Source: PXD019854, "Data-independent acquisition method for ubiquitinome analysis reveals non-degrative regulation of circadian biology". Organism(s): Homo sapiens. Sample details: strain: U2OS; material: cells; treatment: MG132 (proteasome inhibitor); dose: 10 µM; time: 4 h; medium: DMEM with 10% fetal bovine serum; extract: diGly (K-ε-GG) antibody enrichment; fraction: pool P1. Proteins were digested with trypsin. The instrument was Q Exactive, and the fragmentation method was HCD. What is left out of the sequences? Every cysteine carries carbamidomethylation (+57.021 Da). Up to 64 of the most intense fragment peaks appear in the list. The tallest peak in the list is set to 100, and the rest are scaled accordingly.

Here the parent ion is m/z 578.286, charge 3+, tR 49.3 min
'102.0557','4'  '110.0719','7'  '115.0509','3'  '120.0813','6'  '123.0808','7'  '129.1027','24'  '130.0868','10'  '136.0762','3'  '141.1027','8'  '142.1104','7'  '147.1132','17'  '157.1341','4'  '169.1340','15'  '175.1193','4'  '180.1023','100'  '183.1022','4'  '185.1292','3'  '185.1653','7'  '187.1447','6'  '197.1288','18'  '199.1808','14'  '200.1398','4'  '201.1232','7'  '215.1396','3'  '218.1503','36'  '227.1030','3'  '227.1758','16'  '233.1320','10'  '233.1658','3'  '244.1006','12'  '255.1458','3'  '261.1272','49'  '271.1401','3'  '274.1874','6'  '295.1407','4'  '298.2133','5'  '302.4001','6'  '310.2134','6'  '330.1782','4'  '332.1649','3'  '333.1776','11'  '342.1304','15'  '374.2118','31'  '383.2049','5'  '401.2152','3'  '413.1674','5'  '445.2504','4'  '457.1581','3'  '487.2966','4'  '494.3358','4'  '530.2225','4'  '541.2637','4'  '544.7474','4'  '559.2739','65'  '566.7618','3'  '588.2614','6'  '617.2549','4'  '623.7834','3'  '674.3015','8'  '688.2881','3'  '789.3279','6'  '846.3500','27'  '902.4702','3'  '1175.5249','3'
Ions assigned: {"y1 +K": 147.1132, "y2 +A": 218.1503, "y3 +D": 333.1776, "y5 +PE": 559.2739, "y6 +D": 674.3015, "y7 +D": 789.3279, "y8 +G": 846.3500, "y9 2+ +K(+114.04)": 544.7474, "y10 +S": 1175.5249, "y10 2+": 588.2614, "y11 2+ +A": 623.7834, "b2 +LM(+15.99)": 261.1272, "b3 +L": 374.2118, "b4 +L": 487.2966, "y1-H2O": 129.1027, "y1-NH3": 130.0868, "y2-H2O": 200.1398, "y2-NH3": 201.1232, "y5-H2O": 541.2637, "b2-CH4SO": 197.1288, "b3-CH4SO": 310.2134, "b5-CH4SO": 494.3358, "a2": 233.1320, "int(LA-CO)": 157.1341, "int(LA)": 185.1292, "int(LL-CO)": 199.1808, "int(PE)": 227.1030, "int(LL)": 227.1758, "int(LLA)": 298.2133, "int(SK(+114.04))": 330.1782, "int(DPE)": 342.1304, "int(ASK(+114.04)-H2O)": 383.2049, "int(ASK(+114.04))": 401.2152, "int(PEDA)": 413.1674, "int(M(+15.99)LLA)": 445.2504, "int(DDPE)": 457.1581, "int(K(+114.04)GDD)": 530.2225, "imm(E)": 102.0557}
Best match: LM(+15.99)LLASK(+114.04)GDDPEDAK
Assignment confidence: confident, 99%
PTMs: oxidation on M2 and a diglycine remnant of ubiquitin on K7
Formula: C72H121N19O28S
Theoretical neutral mass: 1731.8349 Da
Bond coverage: 12 of 14
Observed mass: 1731.836 Da
Order not shown by the fragments: L1-M2, P11-E12